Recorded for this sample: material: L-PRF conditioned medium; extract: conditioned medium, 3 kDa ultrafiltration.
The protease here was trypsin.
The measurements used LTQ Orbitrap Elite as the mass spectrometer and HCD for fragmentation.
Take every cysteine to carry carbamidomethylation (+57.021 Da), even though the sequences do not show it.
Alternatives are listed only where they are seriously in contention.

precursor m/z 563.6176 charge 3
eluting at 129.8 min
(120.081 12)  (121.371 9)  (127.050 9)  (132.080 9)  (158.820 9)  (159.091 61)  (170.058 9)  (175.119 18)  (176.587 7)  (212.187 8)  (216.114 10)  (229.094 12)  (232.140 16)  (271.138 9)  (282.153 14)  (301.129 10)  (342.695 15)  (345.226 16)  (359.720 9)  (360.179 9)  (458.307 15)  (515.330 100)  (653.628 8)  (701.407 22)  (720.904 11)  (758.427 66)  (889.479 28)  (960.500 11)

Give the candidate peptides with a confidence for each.
GNGVQCLAMGWGLLGR, probability 99%

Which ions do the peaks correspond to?
- 159.091: imm W
- 175.119: y1
- 229.094: b3
- 232.140: y2
- 271.138: int(NGV)
- 301.129: int(GWG)
- 342.695: y6-17^2
- 345.226: y3
- 458.307: y4
- 515.330: y5
- 701.407: y6
- 758.427: y7
- 889.479: y8
- 960.500: y9

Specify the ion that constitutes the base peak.
It is y5 at m/z 515.330: the last 5 residues (GLLGR), charge 1+.

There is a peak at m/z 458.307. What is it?
m/z 458.307 is labelled y4, which refers to the last 4 residues (LLGR), charge 1+.

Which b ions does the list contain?
b3.

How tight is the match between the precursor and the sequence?
theoretical_mz=563.6168; error=+1.4 ppm.